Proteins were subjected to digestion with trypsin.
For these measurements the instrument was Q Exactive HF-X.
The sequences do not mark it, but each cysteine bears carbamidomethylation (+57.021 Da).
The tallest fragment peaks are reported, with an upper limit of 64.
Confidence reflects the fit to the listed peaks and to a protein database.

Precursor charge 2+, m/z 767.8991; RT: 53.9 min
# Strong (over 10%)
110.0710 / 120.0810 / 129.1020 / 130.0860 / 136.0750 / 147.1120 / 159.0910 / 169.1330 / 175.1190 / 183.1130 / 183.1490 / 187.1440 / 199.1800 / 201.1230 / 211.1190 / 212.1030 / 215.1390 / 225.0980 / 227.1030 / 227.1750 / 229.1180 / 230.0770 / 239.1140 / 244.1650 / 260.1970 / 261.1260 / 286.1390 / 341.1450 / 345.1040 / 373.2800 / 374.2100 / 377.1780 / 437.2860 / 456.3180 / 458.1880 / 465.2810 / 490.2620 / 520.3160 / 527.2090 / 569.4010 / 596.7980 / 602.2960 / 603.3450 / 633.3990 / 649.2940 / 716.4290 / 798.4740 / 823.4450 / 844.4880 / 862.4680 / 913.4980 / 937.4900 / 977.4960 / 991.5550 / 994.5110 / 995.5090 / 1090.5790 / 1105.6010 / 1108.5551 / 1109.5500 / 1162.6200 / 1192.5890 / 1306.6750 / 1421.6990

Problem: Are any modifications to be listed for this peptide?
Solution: Negative.

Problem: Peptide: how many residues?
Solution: The peptide is 14 residues long.

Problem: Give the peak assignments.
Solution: 120.0810 = Imm-F | 175.1190 = y(1) | 201.1230 = a(2) | 229.1180 = b(2) | 286.1390 = b(3) | 377.1780 = y(3) | 490.2620 = y(4) | 527.2090 = b(6)-NH3 | 603.3450 = y(5) | 716.4290 = y(6) | 844.4880 = y(7) | 991.5550 = y(8) | 1105.6010 = y(9) | 1162.6200 = y(10) | 1306.6750 = y(12) | 1421.6990 = y(13)

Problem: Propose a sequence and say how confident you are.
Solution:
  IDGSGNFQILLSDR 0.99
Another precursor seems to contribute: IITHPNFNGNTLDNDIM[+15.9949]LIK (3+, m/z 767.06): 147.1120 = y(1) | 227.1750 = b(2) | 260.1970 = y(2) | 373.2800 = y(3) | 465.2810 = b(4) | 520.3160 = y(4) | 633.3990 = y(5) | 823.4450 = b(7) | 862.4680 = y(7) | 937.4900 = b(8) | 977.4960 = y(8) | 994.5110 = b(9) | 1090.5790 = y(9) | 1108.5551 = b(10)